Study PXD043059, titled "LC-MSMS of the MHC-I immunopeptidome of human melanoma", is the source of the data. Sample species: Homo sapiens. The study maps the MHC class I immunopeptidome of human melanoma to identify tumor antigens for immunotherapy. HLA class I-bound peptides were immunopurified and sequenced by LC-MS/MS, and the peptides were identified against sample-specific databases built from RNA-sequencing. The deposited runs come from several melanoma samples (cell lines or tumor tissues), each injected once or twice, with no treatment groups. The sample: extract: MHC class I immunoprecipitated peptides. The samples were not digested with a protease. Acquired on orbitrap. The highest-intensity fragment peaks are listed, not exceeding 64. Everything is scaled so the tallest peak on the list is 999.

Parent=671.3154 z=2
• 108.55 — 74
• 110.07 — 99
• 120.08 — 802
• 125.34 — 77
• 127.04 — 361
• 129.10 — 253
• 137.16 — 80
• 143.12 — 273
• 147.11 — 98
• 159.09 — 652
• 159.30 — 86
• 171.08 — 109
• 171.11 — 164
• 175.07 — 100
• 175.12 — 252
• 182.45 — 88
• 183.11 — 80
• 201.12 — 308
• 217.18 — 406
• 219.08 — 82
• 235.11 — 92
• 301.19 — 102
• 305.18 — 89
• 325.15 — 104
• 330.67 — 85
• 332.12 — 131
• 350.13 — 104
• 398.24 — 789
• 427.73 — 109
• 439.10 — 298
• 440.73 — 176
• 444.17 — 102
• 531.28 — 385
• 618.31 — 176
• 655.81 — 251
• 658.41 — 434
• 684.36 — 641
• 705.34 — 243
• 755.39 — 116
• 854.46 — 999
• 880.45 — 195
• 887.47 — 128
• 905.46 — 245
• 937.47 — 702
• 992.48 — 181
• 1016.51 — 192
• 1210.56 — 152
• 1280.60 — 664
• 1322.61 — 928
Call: DSFSSLSSPETGK
Match confidence: confident
Modifications: none
Chemical formula: C56H88N14O24
Calculated monoisotopic mass: 1340.6096 Da
Mass error: +5.0 ppm
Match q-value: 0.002
Source protein: Protein prune homolog 2 (PRUNE2, Q8WUY3)
Residues: 1632-1644
Taxon: Homo sapiens
Observed mass: 1340.616 Da
Ion assignments: 147.11 y1+, 305.18 y3+, 531.28 y5+, 618.31 y6+, 705.34 y7+, 905.46 y9+, 992.48 y10+, 350.13 b3+, 129.10 y1-H2O+, 332.12 b3-H2O+, 175.07 a2+, 120.08 imm(F)